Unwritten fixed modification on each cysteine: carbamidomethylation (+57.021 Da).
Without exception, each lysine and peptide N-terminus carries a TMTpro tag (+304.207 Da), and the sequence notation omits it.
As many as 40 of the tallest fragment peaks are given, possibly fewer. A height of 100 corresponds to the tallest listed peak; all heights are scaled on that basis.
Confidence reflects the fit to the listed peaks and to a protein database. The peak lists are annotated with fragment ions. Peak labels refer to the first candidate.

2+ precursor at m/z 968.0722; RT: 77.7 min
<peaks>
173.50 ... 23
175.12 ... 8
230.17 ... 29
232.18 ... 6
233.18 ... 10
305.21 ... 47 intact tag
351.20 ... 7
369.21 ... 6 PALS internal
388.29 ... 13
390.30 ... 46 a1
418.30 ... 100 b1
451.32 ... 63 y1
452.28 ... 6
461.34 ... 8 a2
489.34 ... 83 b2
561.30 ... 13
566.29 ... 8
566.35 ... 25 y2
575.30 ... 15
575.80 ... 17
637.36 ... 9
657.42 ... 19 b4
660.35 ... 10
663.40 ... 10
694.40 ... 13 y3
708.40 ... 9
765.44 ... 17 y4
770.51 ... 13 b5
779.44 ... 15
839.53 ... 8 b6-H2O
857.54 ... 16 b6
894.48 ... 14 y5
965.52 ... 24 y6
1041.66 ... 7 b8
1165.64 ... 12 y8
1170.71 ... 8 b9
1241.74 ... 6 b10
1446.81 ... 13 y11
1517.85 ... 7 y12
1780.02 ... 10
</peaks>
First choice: IAPALSIAEAQDK [0.99]
Mods: only the fixed ones; Formula: C74[13C]14H149N17[15N]4O26; Calculated monoisotopic mass: 1934.1334 Da; Precursor mass error: -1.8 ppm; Explained intensity: 72%; Cleavages seen: 11 of 12; Protein match: Sorting nexin 19 (Snx19, D3ZXB9); Protein positions: 737-749; Neutral mass: 1934.130 Da

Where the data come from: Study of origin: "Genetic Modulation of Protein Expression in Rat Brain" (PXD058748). The sample was taken from Rattus norvegicus. Recorded for this sample: material: whole brain. Digest: trypsin. Spectra were recorded on Orbitrap Fusion using HCD fragmentation.